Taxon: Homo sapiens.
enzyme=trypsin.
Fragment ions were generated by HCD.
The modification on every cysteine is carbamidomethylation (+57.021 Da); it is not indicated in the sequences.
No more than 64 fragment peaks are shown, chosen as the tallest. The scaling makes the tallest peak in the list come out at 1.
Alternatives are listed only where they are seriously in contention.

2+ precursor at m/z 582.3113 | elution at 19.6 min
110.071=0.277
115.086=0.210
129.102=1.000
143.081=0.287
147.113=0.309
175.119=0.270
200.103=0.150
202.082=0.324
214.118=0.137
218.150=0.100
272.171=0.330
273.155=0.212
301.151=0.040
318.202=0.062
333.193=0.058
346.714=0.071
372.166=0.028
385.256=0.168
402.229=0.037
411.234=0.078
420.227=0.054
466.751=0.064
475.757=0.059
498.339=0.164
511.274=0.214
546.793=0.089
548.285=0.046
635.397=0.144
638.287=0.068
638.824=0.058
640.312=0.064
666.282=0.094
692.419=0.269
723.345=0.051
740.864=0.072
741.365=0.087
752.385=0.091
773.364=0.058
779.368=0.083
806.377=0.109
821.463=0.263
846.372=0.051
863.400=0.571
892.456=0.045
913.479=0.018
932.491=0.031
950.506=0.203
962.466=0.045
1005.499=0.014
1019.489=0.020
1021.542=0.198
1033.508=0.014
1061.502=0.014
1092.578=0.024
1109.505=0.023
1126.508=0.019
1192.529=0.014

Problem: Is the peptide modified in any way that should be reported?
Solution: Nope.

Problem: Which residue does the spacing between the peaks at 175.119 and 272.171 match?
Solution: Between the peaks lies a gap of 97.052, matching proline (P), for which the residue mass is 97.053.

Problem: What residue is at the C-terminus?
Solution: Arginine [R].

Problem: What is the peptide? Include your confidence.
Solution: AAAEEGHIIPR 99%

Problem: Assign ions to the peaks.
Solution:
110.071  imm. H
115.086  a_2
143.081  b_2
175.119  y_1
214.118  b_3
272.171  y_2
318.202  y_5^2
346.714  y_6^2
385.256  y_3
402.229  y_7-H2O^2
411.234  y_7^2
466.751  y_8-H2O^2
475.757  y_8^2
498.339  y_4
511.274  y_9^2
546.793  y_10^2
635.397  y_5
638.287  a_7
666.282  b_7
692.419  y_6
779.368  b_8
821.463  y_7
892.456  b_9
932.491  y_8-H2O
950.506  y_8
1021.542  y_9
1092.578  y_10

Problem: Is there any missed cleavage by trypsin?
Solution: None.

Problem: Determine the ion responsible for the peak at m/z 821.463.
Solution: m/z 821.463 = y_7; the last 7 residues (EGHIIPR), charge 1+.

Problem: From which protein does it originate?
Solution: Tyrosyl-DNA phosphodiesterase 2 (TDP2, O95551), residues 322 to 332.